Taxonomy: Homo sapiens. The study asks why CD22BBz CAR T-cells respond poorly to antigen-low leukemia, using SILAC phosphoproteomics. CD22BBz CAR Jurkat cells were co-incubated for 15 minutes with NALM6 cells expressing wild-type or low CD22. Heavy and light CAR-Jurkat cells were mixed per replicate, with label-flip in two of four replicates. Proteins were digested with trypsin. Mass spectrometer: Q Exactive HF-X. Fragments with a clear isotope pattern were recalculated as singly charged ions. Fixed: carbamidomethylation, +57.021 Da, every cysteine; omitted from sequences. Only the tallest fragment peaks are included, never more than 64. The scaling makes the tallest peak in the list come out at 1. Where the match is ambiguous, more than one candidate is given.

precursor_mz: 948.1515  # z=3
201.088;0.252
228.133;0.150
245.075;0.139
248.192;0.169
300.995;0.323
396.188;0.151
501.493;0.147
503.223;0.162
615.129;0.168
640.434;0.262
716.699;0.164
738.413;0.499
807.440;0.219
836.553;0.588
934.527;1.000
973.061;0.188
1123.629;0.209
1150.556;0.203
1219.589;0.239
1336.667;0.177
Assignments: 201.088 b2, 228.133 int VQ, 248.192 y2, 640.434 y6-H3PO4, 738.413 y6, 836.553 y8-H3PO4, 934.527 y8, 1150.556 b10, 1219.589 b11-H2O, 1336.667 b12
Assignment: AEMDLK[Label:2H(4)]ELSESVQQQSTPVPLIS[Phospho]PK[Label:2H(4)] - 90%
PTMs: a SILAC label on K6, phosphorylation on S23 and a SILAC label on K25; Molecular formula: C119H193[2H]8N30O45PS; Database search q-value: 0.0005; Protein match: MYND-type zinc finger-containing chromatin reader ZMYND8 (ZMYND8, Q9ULU4); Species: Homo sapiens; Order not shown by the fragments: A1-E2, M3-E10, S11-V12, Q13-T17, P18-V19, P20-S23, P24-K25